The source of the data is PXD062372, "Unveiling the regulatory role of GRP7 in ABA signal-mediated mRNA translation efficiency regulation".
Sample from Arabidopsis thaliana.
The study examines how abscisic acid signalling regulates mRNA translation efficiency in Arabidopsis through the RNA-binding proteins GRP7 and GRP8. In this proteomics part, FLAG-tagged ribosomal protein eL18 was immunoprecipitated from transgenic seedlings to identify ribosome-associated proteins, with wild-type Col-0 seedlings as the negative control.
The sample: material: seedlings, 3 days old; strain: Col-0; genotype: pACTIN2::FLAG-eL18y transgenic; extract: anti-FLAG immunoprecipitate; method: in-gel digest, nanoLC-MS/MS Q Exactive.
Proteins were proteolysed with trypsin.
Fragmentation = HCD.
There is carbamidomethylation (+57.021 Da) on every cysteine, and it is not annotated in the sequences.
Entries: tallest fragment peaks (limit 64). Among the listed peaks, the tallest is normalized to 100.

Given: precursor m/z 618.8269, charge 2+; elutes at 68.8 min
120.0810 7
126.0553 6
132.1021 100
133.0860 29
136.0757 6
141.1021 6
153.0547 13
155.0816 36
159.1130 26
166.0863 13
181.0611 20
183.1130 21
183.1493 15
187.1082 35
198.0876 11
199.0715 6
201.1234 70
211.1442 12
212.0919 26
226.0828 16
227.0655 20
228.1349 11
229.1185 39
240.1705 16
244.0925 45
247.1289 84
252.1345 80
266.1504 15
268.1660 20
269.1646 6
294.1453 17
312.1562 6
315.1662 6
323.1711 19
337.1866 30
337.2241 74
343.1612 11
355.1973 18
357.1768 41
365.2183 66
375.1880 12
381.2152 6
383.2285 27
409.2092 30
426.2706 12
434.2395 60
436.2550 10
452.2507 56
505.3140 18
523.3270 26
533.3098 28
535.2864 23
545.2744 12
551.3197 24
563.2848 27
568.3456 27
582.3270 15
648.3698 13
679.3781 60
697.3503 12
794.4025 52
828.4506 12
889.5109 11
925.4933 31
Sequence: (pyro)-QSLPPGLSVQDL
Reliability: confident, 99%
Modified residues: cyclisation to pyroglutamate on the N-terminus
Theoretical neutral mass: 1235.6398 Da
Precursor error: -0.4 ppm
Bond coverage: 7 of 11
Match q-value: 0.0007
Interpreted peaks:
120.0810 7 ?
126.0553 6 ?
132.1021 100 y1
133.0860 29 ?
136.0757 6 ?
141.1021 6 ?
153.0547 13 ?
155.0816 36 ?
159.1130 26 ?
166.0863 13 ?
181.0611 20 b2-H2O
183.1130 21 ?
183.1493 15 ?
187.1082 35 ?
198.0876 11 ?
199.0715 6 b2
201.1234 70 ?
211.1442 12 ?
212.0919 26 ?
226.0828 16 ?
227.0655 20 ?
228.1349 11 ?
229.1185 39 y2-H2O
240.1705 16 ?
244.0925 45 ?
247.1289 84 y2
252.1345 80 internal-PPG
266.1504 15 ?
268.1660 20 internal-PGL
269.1646 6 ?
294.1453 17 b3-H2O
312.1562 6 b3
315.1662 6 internal-SVQ
323.1711 19 ?
337.1866 30 ?
337.2241 74 ?
343.1612 11 internal-VQD
355.1973 18 internal-PGLS
357.1768 41 y3-H2O
365.2183 66 internal-LPPG
375.1880 12 y3
381.2152 6 a4
383.2285 27 ?
409.2092 30 b4
426.2706 12 ?
434.2395 60 ?
436.2550 10 ?
452.2507 56 internal-PPGLS
505.3140 18 ?
523.3270 26 ?
533.3098 28 ?
535.2864 23 a6
545.2744 12 b6-H2O
551.3197 24 internal-PPGLSV
563.2848 27 b6
568.3456 27 ?
582.3270 15 internal-PGLSVQ
648.3698 13 ?
679.3781 60 ?
697.3503 12 ?
794.4025 52 ?
828.4506 12 y8
889.5109 11 ?
925.4933 31 y9